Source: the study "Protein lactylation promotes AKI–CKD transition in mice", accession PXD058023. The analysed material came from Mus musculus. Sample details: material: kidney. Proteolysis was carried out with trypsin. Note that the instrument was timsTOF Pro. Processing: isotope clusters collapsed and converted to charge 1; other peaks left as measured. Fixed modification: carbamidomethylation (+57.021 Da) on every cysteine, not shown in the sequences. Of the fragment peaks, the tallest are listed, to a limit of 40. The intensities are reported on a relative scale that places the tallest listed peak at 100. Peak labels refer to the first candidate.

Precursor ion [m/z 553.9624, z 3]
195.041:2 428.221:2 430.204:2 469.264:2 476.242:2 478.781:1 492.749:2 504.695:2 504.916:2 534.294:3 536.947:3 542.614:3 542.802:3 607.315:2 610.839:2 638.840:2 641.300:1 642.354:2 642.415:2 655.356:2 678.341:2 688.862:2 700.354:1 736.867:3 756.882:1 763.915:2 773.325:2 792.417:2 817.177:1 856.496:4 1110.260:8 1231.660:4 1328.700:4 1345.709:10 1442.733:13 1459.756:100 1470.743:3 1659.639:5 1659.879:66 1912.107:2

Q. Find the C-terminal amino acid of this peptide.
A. Residue: lysine (K).

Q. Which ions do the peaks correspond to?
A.
mz,ion
428.221,y4
534.294,y9-17^2
542.802,y9^2
642.354,y6
856.496,y7
1231.660,y10
1328.700,y11-17
1345.709,y11
1442.733,y12-17
1459.756,y12

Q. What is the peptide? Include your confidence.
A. SINNFEVK(+86.04)TIHGSK
Probability correct: 90%

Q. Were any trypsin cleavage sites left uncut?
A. None were missed.

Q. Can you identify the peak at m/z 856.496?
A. The peak at m/z 856.496 is assigned to y7, which represents the last 7 residues (KTIHGSK), charge 1+.

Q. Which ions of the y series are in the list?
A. y4, y6, y7, y9, y10, y11 and y12.

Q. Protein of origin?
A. Caspase-3 (Casp3, P70677), residues 12 to 25.